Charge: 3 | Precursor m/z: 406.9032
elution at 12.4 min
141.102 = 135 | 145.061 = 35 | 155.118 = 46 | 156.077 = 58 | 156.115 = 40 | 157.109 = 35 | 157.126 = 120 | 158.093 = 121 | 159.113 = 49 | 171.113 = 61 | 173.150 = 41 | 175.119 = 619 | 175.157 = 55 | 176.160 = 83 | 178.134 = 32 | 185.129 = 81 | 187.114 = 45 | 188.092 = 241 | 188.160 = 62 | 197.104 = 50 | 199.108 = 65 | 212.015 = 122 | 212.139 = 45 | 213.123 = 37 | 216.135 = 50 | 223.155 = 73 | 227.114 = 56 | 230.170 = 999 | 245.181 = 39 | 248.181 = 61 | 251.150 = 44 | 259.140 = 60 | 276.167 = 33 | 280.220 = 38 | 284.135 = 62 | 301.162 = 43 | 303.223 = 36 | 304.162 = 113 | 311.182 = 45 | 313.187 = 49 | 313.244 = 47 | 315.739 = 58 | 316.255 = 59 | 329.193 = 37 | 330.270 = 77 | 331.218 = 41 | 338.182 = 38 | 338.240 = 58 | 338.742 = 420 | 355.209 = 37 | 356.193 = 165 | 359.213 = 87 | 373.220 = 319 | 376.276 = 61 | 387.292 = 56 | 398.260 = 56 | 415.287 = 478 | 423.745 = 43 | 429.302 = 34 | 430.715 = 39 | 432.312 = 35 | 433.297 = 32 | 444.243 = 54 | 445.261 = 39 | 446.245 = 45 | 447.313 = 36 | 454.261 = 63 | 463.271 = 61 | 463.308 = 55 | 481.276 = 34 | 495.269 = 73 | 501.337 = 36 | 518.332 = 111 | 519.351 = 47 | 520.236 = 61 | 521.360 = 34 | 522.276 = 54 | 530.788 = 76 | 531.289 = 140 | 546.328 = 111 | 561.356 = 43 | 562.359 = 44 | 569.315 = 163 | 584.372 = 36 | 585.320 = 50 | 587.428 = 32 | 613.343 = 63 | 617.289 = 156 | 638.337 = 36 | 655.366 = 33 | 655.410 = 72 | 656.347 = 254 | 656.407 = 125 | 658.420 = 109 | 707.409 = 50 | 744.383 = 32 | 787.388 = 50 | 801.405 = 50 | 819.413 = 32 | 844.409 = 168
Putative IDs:
1. K[TMT6plex]GMSGRPTR: toss-up
2. [TMT6plex]-KGMSGRPTR: long shot
The fragments leave the site open.
Precursor neutral mass: 1217.688 Da
Marked peaks (best match): whole tag = 230.170 | y1+ = 175.119 | b2+ = 415.287 | y3+ = 373.220 | y6-NH3+ = 656.347 | y8-NH3+ = 844.409 | y3-NH3+ = 356.193 | y5-NH3+ = 569.315 | y1-NH3+ = 158.093 | b3+ = 546.328 | a3+ = 518.332 | a1+ = 330.270 | y2-NH3+ = 259.140 | a2+ = 387.292 | b2-NH3+ = 398.260 | y7-NH3+ = 787.388 | int. GRP = 311.182 | y3++ = 187.114 | int. SGR = 301.162 | b6++ = 423.745 | y3-H2O+ = 355.209 | y1-H2O+ = 157.109 | y6-H2O+ = 655.366 | y2+ = 276.167

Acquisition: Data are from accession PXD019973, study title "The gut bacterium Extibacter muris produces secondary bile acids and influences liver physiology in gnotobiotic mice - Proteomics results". The sample comes from Mus musculus. Experimental condition: material: liver. Digested with trypsin. For these measurements the instrument was Q Exactive HF.